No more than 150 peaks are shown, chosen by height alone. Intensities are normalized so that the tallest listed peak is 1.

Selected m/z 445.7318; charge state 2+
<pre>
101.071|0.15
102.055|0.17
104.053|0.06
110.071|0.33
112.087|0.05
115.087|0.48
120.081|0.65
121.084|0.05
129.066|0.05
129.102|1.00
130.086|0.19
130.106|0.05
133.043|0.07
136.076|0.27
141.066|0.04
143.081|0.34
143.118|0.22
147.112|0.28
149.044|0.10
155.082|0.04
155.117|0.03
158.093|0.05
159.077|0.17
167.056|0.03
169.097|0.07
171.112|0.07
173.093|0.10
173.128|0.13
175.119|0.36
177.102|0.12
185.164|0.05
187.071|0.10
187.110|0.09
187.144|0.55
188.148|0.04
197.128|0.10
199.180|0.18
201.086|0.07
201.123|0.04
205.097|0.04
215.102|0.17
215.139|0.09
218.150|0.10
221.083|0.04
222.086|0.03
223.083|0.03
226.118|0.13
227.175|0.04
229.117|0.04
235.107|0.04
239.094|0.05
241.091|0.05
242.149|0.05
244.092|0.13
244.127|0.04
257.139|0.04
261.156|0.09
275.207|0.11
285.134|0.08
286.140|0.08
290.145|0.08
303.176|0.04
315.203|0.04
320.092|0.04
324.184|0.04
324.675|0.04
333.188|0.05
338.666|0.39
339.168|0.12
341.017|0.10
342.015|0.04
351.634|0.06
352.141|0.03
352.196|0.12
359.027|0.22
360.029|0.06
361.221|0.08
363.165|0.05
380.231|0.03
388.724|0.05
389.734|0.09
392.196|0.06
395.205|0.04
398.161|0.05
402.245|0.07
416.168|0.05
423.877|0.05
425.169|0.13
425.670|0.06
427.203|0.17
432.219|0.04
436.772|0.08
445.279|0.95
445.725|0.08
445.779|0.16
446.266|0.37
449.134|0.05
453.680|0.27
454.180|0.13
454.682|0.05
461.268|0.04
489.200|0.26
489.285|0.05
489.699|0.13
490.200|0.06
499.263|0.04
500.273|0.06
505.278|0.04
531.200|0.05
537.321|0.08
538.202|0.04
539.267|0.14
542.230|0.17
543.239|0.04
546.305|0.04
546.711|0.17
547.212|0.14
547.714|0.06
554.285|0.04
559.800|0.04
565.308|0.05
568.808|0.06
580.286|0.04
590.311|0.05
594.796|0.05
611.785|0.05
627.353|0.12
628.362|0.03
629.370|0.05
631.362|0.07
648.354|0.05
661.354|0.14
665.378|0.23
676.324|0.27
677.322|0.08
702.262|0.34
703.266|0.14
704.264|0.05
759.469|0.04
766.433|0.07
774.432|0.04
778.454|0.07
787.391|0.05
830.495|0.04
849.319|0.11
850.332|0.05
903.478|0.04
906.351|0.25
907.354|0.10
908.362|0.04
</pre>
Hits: {"TIHFMNK": "99%"}
Modified residues: none
Molecular formula: C40H63N11O10S
Mass error: +1.2 ppm
Bond coverage: 6 of 6
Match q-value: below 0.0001
Measured neutral mass: 889.449 Da
Residues whose order the peaks leave open: none
Peak labels:
104.053	immonium M
110.071	immonium H
120.081	immonium F
121.084	immonium F isotope
129.102	y1-H2O
130.086	y1-NH3
130.106	y1-H2O isotope
147.112	y1
187.144	a2
188.148	a2 isotope
197.128	b2-H2O
215.139	b2
244.127	y2-NH3
261.156	y2
338.666	y5^2+
339.168	y5^2+ isotope
352.196	b3
392.196	y3
395.205	y6^2+
499.263	b4
539.267	y4
676.324	y5
677.322	y5 isotope
Likely interfering peptide: AAVDAGFC(cam)DHDR, charge 3, m/z 445.19; its peaks: b2 143.081, y1 175.119, b3 242.149, y2 290.145, y3 427.203, y4 542.230, y5 702.262, y7 906.351

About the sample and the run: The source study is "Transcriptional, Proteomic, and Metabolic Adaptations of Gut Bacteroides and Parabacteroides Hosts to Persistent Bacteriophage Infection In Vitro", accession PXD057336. Protease: trypsin. MS/MS on Orbitrap Exploris 480, fragmentation by HCD.